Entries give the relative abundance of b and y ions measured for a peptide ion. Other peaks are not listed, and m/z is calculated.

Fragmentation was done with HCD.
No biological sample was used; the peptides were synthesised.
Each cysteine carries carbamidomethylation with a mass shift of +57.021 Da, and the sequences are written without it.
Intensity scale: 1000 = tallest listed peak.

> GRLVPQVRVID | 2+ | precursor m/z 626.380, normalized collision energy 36
[
214.1299(190) b2,
247.1288(60) y2,
262.1712(20) b5²⁺,
326.2005(50) b6²⁺,
327.2139(70) b3,
375.7347(30) b7²⁺,
413.7427(90) y7²⁺,
426.2823(310) b4,
453.7852(690) b8²⁺,
463.2769(10) y8²⁺,
502.2984(40) y4,
503.3195(310) b9²⁺,
523.3351(10) b5,
559.8615(510) b10²⁺,
597.8695(30) y10²⁺,
601.3668(50) y5,
651.3937(240) b6,
729.4254(60) y6,
750.4621(100) b7,
826.4781(1000) y7,
925.5466(200) y8,
1038.6306(320) y9
]

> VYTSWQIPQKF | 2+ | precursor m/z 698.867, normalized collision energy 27
[
166.0863(20) y1,
263.1390(270) b2,
294.1812(210) y2,
364.1867(80) b3,
422.2398(30) y3,
451.2187(20) b4,
473.7609(20) y7²⁺,
519.2925(1000) y4,
567.8007(20) y9²⁺,
632.3766(150) y5,
637.2980(20) b5,
649.3324(20) y10²⁺,
760.4352(80) y6,
765.3566(80) b6,
878.4407(100) b7,
946.5145(140) y7,
1033.5465(210) y8,
1103.5520(10) b9,
1134.5942(460) y9,
1297.6576(50) y10
]

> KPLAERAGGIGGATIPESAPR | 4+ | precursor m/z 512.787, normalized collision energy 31
[
175.1190(40) y1,
226.1550(30) b2,
272.1717(50) y2,
328.6718(860) y6²⁺,
339.2391(20) b3,
343.2088(30) y3,
427.2421(20) b14³⁺,
430.2408(390) y4,
435.7376(10) y8²⁺,
497.2956(30) b10²⁺,
525.8063(40) b11²⁺,
554.3171(150) b12²⁺,
559.2834(290) y5,
589.8356(310) b13²⁺,
640.3595(710) b14²⁺,
656.3362(1000) y6,
696.9016(130) b15²⁺,
769.4203(20) y7,
870.4680(10) y8,
993.5840(10) b10,
1178.6641(20) b13,
1279.7117(30) b14
]

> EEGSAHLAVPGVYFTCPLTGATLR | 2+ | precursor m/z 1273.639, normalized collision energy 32
[
175.1190(50) y1,
389.2507(20) y3,
474.1831(20) b5,
517.3093(40) y5,
611.2420(410) b6,
618.3569(30) y6,
724.3260(440) b7,
795.3632(770) b8,
826.9269(10) y15²⁺,
828.4938(90) y8,
894.4316(760) b9,
988.5244(40) y9,
1037.0511(20) y19²⁺,
1089.5721(50) y10,
1147.5742(30) b12,
1236.6405(50) y11,
1399.7039(90) y12,
1498.7722(20) y13,
1555.7937(30) y14,
1652.8464(1000) y15,
1751.9149(120) y16,
1822.9520(140) y17,
1936.0361(60) y18
]

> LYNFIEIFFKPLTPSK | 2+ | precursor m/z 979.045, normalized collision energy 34
[
147.1128(195) y1,
234.1448(122) y2,
277.1547(366) b2,
331.1976(744) y3,
391.1976(598) b3,
432.2453(159) y4,
538.2660(256) b4,
642.3821(1000) y6,
651.3501(61) b5,
770.4771(207) y7,
780.3926(98) b6,
917.5455(183) y8,
1064.6139(342) y9,
1177.6980(268) y10,
1306.7406(390) y11,
1419.8246(183) y12
]

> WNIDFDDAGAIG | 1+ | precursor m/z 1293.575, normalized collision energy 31
[
301.1295(1000) b2,
414.2136(220) b3,
529.2405(330) b4,
676.3090(140) b5,
791.3359(140) b6,
906.3629(130) b7,
977.4000(110) b8,
1105.4585(150) b10
]

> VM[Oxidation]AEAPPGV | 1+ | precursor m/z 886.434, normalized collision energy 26
[
247.1111(20) b2,
272.1605(30) y3,
318.1482(10) b3,
369.2133(1000) y4,
440.2504(70) y5,
447.1908(20) b4,
518.2279(50) b5,
615.2807(40) b6
]